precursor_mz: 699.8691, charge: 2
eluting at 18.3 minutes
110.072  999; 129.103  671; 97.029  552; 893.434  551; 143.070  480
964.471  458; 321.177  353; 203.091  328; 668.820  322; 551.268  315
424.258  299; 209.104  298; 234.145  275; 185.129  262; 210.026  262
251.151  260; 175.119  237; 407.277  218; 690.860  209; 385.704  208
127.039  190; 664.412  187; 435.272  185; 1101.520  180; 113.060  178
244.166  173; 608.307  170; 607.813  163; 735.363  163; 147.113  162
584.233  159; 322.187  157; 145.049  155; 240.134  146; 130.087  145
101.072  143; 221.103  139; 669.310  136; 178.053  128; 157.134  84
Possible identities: {"AIIHAGTGNGSVSSK": "99%"}
Modified residues: none
Formula: C58H99N19O21
Mass error: -1.9 ppm
Explained intensity: 57%
Bond coverage: 8 of 14
Matched peaks:
110.072  999 H immonium; 129.103  671 y1-H2O; 97.029  552 ?; 893.434  551 y10; 143.070  480 ?
964.471  458 y11; 321.177  353 y3; 203.091  328 ?; 668.820  322 ?; 551.268  315 y12++
424.258  299 ?; 209.104  298 int HA; 234.145  275 y2; 185.129  262 b2; 210.026  262 ?
251.151  260 int IH; 175.119  237 ?; 407.277  218 a4; 690.860  209 parent-H2O++; 385.704  208 ?
127.039  190 ?; 664.412  187 ?; 435.272  185 b4; 1101.520  180 y12; 113.060  178 ?
244.166  173 ?; 608.307  170 ?; 607.813  163 y13++; 735.363  163 y8; 147.113  162 y1
584.233  159 ?; 322.187  157 int IHA; 145.049  155 ?; 240.134  146 ?; 130.087  145 y1-NH3
101.072  143 ?; 221.103  139 ?; 669.310  136 ?; 178.053  128 ?; 157.134  84 a2

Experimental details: Digest: trypsin. MS2 spectra: HCD, acquired on Q Exactive HF.